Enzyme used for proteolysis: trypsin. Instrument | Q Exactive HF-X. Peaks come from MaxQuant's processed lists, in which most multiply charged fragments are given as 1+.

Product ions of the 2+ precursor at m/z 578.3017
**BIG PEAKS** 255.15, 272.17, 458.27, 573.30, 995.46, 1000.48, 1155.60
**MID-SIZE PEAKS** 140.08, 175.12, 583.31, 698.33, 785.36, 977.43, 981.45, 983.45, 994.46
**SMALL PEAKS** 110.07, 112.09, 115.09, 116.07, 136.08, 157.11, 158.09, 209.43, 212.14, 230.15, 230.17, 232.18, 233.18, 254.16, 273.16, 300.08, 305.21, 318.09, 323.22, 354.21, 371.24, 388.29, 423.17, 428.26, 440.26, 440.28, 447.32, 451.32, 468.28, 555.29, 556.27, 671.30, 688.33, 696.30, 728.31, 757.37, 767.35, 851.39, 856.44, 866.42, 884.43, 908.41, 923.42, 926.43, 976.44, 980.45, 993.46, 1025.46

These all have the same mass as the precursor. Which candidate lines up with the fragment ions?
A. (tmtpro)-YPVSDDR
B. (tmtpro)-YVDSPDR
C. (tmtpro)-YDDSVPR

C, sequence (tmtpro)-YDDSVPR. The b and y ions that match come to 3 for A, 3 for B and 11 for C.

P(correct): 99%
Peak labels: 112.09 [imm(R-NH3)], 136.08 [imm(Y)], 157.11 [y1-H2O+], 158.09 [y1-NH3+], 175.12 [y1+], 254.16 [y2-H2O+], 255.15 [y2-NH3+], 272.17 [y2+], 300.08 [internal DDS-H2O], 305.21 [intact tag], 318.09 [internal DDS], 354.21 [y3-NH3+], 371.24 [y3+], 440.26 [y4-H2O+], 440.28 [a1+], 458.27 [y4+], 468.28 [b1+], 555.29 [y5-H2O+], 556.27 [y5-NH3+], 573.30 [y5+], 583.31 [b2+], 671.30 [y6-NH3+], 688.33 [y6+], 698.33 [b3+], 757.37 [a4+], 767.35 [b4-H2O+], 785.36 [b4+], 856.44 [a5+], 866.42 [b5-H2O+], 884.43 [b5+], 1155.60 [precursor+]